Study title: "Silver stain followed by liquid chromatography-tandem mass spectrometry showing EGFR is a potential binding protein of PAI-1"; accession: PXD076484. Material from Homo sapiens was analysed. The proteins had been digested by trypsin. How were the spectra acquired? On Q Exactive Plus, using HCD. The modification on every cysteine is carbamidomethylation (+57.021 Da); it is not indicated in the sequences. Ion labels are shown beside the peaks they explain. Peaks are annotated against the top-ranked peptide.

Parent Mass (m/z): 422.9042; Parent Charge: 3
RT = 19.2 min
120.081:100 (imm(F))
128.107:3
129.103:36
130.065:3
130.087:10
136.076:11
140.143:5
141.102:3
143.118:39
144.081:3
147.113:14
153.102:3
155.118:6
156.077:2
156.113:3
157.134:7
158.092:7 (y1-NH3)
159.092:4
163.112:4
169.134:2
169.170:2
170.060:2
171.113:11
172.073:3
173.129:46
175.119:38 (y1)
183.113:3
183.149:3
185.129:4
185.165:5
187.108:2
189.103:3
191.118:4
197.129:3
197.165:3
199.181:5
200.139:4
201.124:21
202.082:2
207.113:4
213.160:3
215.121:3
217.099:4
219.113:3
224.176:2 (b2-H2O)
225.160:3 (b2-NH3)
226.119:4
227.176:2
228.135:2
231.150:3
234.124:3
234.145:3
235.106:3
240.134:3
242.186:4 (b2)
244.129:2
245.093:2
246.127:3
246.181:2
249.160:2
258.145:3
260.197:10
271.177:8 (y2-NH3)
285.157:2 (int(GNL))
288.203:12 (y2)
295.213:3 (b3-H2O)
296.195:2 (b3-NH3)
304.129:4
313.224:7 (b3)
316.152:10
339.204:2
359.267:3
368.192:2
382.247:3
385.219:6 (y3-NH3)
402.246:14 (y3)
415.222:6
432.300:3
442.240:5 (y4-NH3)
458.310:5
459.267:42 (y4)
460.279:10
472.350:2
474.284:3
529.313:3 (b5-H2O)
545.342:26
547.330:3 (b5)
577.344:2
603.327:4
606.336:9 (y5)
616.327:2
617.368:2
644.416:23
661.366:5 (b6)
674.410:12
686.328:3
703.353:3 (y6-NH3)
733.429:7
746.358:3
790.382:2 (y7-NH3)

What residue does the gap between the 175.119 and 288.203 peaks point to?
Gap of 113.084 observed, consistent with residue mass 113.084 for leucine or isoleucine (L/I).

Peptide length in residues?
11 residues.

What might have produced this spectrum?
KLAFSNFGNLR
Est. probability: 99%

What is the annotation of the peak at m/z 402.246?
m/z 402.246 is due to y3, that is, the last 3 residues (NLR), charge 1+.

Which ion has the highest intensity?
m/z 120.081 is labelled imm(F), which refers to the immonium ion of phenylalanine.